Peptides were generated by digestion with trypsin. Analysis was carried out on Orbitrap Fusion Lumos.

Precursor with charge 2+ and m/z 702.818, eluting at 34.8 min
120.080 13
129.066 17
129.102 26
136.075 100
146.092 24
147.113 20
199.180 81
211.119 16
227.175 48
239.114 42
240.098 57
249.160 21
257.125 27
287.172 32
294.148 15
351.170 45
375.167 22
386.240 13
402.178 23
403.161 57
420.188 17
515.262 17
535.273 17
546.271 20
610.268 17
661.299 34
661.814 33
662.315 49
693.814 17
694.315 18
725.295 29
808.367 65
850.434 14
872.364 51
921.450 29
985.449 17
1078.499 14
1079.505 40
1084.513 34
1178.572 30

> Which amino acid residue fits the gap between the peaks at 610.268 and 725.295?
The two peaks differ by 115.027; this matches aspartate (D), residue mass 115.027.

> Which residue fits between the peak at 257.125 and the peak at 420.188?
The gap is 163.063, which matches tyrosine (Y), residue mass 163.063.

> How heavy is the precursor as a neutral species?
1403.621 Da, where the mass equals 2 times (m/z − 1.00728).

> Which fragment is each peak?
120.080: imm F
129.102: y1-H2O
136.075: imm Y
147.113: y1
239.114: b2-H2O
240.098: b2-NH3
257.125: b2
287.172: y3-CH4SO
294.148: y2
351.170: y3
386.240: y4-CH4SO
402.178: b3-H2O
403.161: b3-NH3
420.188: b3
515.262: b4-H2O
546.271: y5-CH4SO
610.268: y5
661.299: y6-CH4SO
693.814: precursor-H2O 2+
694.315: precursor-H2O 2+ iso1
725.295: y6
808.367: y7-CH4SO
872.364: y7
921.450: y8-CH4SO
985.449: y8
1084.513: y9-CH4SO

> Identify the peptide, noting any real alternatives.
QQYIFDC(cam)VGM(ox)K - secure

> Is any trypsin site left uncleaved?
Count: 0.